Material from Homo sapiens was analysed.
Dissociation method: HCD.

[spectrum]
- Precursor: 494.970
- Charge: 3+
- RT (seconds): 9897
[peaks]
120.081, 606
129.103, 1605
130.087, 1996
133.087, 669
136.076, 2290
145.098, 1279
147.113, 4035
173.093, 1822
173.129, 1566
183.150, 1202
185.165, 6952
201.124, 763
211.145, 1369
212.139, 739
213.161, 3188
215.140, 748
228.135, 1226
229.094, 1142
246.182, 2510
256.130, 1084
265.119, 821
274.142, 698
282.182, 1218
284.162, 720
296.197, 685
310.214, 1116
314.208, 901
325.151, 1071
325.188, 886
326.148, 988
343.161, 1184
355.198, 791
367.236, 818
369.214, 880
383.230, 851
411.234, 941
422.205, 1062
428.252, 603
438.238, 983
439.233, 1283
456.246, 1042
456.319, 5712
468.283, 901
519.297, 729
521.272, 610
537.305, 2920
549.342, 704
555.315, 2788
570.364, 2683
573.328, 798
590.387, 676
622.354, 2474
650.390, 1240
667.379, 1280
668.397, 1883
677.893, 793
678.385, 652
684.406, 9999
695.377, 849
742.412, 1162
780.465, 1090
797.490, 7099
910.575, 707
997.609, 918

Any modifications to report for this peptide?
No, there is none to report.

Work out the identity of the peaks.
y1 147.113, y2 246.182, y4 456.319, y5 570.364, y6 684.406, y7 797.490, y8 910.575, y9 997.609, b2 213.161, b3 314.208, b6 573.328, y1-H2O 129.103, y1-NH3 130.087, y6-NH3 667.379, y7-NH3 780.465, b3-H2O 296.197, b4-H2O 367.236, b5-H2O 468.283, b6-H2O 555.315, b7-H2O 668.397, a2 185.165, int(TA-CO) 145.098, int(TA) 173.093, int(SI-CO) 173.129, int(PI-CO) 183.150, int(SI) 201.124, int(PI) 211.145, int(LT) 215.140, int(LN) 228.135, int(NN) 229.094, int(TAT-H2O) 256.130, int(TAT) 274.142, int(PIV) 310.214, int(NPI) 325.188, int(NNP) 326.148, int(SILN) 428.252, int(LNNP) 439.233

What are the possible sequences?
VLTATSILNNPIVK (prob. 99%)

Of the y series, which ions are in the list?
y1, y2, y4, y5, y6, y7, y8 and y9.